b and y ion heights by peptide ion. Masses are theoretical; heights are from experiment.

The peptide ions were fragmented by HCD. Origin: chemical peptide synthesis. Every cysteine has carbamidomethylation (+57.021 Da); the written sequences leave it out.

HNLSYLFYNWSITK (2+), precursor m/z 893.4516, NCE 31
* [147.113,36] y_1
* [248.160,36] y_2
* [252.109,100] b_2
* [365.193,20] b_3
* [448.277,16] y_4
* [452.225,16] b_4
* [615.289,12] b_5
* [634.356,12] y_5
* [669.817,8] b_10(2+)
* [728.373,20] b_6
* [748.399,24] y_6
* [875.441,40] b_7
* [911.462,24] y_7
* [1038.504,12] b_8
* [1058.531,32] y_8
* [1152.547,12] b_9
* [1171.615,20] y_9
* [1334.678,16] y_10
* [1338.627,12] b_10
* [1421.710,44] y_11
* [1534.794,40] y_12
* [1648.837,20] y_13

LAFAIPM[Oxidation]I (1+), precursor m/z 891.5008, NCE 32
* [185.128,2] b_2
* [279.137,8] y_2
* [332.197,20] b_3
* [376.190,100] y_3
* [403.234,27] b_4
* [489.274,3] y_4
* [516.318,2] b_5

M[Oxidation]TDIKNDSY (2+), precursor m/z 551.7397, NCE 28
* [182.081,100] y_1
* [249.090,45] b_2
* [269.113,32] y_2
* [364.117,20] b_3
* [370.185,1] y_6(2+)
* [384.140,1] y_3
* [417.687,12] b_7(2+)
* [427.698,1] y_7(2+)
* [461.203,23] b_8(2+)
* [477.201,15] b_4
* [498.183,4] y_4
* [605.296,2] b_5
* [626.278,43] y_5
* [719.339,4] b_6
* [739.362,27] y_6
* [834.366,18] b_7
* [854.389,49] y_7
* [921.398,27] b_8
* [955.437,14] y_8